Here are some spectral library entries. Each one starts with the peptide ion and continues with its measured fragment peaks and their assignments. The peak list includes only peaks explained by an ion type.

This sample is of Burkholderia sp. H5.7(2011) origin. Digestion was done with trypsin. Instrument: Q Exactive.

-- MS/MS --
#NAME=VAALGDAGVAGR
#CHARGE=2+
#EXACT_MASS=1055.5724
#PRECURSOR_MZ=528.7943
idx,m/e,intensity,Ion
1,86.097,4936,imm L/I
2,101.072,144,internal AG-CO
3,112.087,184,imm R-NH3
4,115.086,177,internal AA-CO
5,129.066,136,internal AG
6,143.082,349,internal AA
7,143.118,2919,a2
8,157.133,2831,internal AL-CO
9,158.092,207,y1-NH3
10,171.113,6712,b2
11,175.119,1651,y1
12,185.128,1895,internal AL
13,228.135,143,internal AGV
14,232.141,177,y2
15,242.149,6120,b3
16,256.166,217,internal AAL
17,299.173,180,internal AGVA
18,303.178,628,y3
19,313.184,137,internal AALG
20,357.176,406,internal ALGD
21,402.245,376,y4
22,408.223,350,y9++
23,459.268,1890,y5
24,645.329,1789,y7
25,702.352,10000,y8
26,815.436,3464,y9
27,886.474,3399,y10
28,957.505,1038,y11
Probability: 0.99

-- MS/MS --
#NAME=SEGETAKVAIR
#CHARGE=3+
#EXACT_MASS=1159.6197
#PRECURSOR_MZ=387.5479
idx,m/e,intensity,Ion
1,84.045,1721,imm E-H2O
2,84.081,3289,imm K-NH3
3,86.097,10000,imm L/I
4,102.056,1558,imm E
5,158.093,1181,y1-NH3
6,159.077,2733,internal EG-CO
7,175.119,9542,y1
8,187.072,2688,internal EG
9,189.087,6356,a2
10,200.139,1283,internal AK
11,217.082,2363,b2
12,270.108,1316,internal GET-H2O
13,271.177,880,y2-NH3
14,288.120,1198,internal GET
15,288.203,1064,y2
16,293.706,889,y5++
17,359.239,2951,y3
18,379.751,2098,y7++
19,458.309,4737,y4
20,463.775,1167,y9-H2O++
21,472.780,5402,y9++
22,528.297,1785,y10-H2O++
23,586.406,3896,y5
24,657.445,2675,y6
25,758.490,2543,y7
Probability: 0.99